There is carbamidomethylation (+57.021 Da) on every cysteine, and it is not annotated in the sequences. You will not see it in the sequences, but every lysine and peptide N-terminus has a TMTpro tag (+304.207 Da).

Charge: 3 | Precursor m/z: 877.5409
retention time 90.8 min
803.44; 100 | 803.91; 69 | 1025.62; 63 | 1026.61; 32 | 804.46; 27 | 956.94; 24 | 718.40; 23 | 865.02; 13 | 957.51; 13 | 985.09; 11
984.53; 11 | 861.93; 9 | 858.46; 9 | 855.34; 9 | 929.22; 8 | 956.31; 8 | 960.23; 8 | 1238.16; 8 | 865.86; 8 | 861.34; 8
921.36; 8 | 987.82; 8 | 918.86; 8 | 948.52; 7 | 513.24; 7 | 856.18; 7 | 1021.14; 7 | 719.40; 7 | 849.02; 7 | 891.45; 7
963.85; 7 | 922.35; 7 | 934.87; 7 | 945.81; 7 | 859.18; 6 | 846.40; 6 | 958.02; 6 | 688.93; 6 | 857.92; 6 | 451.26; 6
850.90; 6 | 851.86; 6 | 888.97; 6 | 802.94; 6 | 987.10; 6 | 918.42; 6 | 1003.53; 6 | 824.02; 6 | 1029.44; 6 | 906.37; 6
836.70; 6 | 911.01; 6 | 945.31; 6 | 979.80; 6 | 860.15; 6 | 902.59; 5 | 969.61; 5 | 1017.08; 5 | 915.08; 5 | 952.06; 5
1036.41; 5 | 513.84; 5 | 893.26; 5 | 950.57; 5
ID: IANILKDNDPPIPVAK (prob. 0.90)
Mass error: +0.8 ppm; Matched intensity: 35%; Bond coverage: 3 of 15; Precursor neutral mass: 2629.601 Da
Ion assignments: 451.26 = y1+ | 718.40 = y4+ | 719.40 = y4+ isotope | 803.44 = b9++ | 956.94 = b12++ | 1025.62 = y7+ | 1026.61 = y7+ isotope

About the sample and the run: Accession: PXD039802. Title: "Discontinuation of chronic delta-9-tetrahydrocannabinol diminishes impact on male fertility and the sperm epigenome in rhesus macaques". Sample organism: Macaca mulatta. Sample conditions: run type: fraction series; material: seminal fluid; mixed conditions: pre-THC, moderate THC, heavy THC and post-discontinuation samples plus pooled reference. The digestion used trypsin. Spectrometer: Orbitrap Fusion. Fragment m/z values are accurate only to about 0.5.